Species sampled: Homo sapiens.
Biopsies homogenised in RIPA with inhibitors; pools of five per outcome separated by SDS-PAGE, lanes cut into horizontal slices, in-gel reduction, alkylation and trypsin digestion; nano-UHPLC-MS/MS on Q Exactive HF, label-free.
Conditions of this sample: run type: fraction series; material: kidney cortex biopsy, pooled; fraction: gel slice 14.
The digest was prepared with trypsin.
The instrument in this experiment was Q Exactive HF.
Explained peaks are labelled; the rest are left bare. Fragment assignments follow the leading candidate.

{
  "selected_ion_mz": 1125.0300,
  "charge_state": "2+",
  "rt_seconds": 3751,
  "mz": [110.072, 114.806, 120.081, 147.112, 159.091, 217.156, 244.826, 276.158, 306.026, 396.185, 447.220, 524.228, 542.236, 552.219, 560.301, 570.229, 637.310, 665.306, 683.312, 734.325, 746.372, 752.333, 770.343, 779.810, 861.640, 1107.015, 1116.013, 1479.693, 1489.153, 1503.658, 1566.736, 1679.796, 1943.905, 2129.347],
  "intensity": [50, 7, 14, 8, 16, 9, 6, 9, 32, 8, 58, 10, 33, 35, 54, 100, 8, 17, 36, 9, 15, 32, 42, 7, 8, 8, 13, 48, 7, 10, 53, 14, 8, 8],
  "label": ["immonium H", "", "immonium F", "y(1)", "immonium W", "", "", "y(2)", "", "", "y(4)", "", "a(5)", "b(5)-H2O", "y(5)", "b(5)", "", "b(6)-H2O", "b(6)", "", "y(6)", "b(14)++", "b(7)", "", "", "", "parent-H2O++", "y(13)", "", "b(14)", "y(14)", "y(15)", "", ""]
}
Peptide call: [Acetyl]-EGFGHLSPTGTTEFWLGNEK
ID confidence: 30%
Competing matches: something else (confidence 70%)